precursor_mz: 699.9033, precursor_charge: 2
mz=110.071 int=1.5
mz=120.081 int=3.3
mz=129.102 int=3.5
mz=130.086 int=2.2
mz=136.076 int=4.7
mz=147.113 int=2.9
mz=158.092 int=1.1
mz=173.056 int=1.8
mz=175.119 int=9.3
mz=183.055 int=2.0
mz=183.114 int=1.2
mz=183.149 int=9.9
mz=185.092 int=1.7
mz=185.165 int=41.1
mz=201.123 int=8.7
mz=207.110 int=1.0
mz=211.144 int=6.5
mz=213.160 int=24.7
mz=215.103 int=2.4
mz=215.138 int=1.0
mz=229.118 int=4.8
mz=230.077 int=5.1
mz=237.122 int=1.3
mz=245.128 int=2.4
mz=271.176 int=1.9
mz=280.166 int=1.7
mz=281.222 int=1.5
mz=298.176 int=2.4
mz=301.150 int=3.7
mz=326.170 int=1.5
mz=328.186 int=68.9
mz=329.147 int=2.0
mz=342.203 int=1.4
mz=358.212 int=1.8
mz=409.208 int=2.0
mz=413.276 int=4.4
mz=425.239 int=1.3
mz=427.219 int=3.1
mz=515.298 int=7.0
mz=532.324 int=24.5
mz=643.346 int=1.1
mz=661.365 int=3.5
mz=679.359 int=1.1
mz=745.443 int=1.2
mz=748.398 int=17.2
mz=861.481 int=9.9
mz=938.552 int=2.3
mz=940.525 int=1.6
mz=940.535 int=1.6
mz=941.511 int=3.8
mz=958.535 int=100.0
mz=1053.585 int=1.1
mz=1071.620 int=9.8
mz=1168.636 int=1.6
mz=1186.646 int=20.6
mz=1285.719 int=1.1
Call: LVDLPLSEPFLR
Posterior probability: 99%
PTMs: none; Error: +0.1 ppm; Explained intensity: 88%; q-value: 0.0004; Precursor neutral mass: 1397.792 Da; Order not fixed by the main ion series: P9-L11
Interpreted peaks: 120.081 -> immonium F | 158.092 -> y1-NH3 | 175.119 -> y1 | 183.114 -> internal LS-H2O | 183.149 -> internal LP-CO | 185.165 -> a2 | 201.123 -> internal LS | 211.144 -> internal LP | 213.160 -> b2 | 215.103 -> internal VD | 229.118 -> internal DL | 245.128 -> internal PF | 271.176 -> y2-NH3 | 280.166 -> internal PLS-H2O | 298.176 -> internal PLS | 326.170 -> internal DLP | 328.186 -> b3 | 358.212 -> internal PFL | 425.239 -> internal VDLP | 427.219 -> internal PLSE | 515.298 -> y4-NH3 | 532.324 -> y4 | 661.365 -> y5 | 748.398 -> y6 | 861.481 -> y7 | 940.525 -> y8-H2O | 941.511 -> y8-NH3 | 958.535 -> y8 | 1071.620 -> y9 | 1168.636 -> y10-H2O | 1186.646 -> y10 | 1285.719 -> y11

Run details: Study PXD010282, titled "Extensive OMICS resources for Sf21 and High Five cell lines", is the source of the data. The study covers Spodoptera frugiperda and Trichoplusia ni. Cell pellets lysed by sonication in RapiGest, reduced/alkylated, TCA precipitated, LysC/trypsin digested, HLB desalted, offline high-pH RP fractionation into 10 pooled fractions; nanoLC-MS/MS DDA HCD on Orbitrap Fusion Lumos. Sample conditions: strain: Sf21; material: cells; extract: tryptic peptides, high pH reversed-phase prefractionated; method: MaxQuant Andromeda peak list, HCD FTMS. Proteins were digested with trypsin. Fragment peaks have been charge-reduced to 1+ wherever their charge could be determined.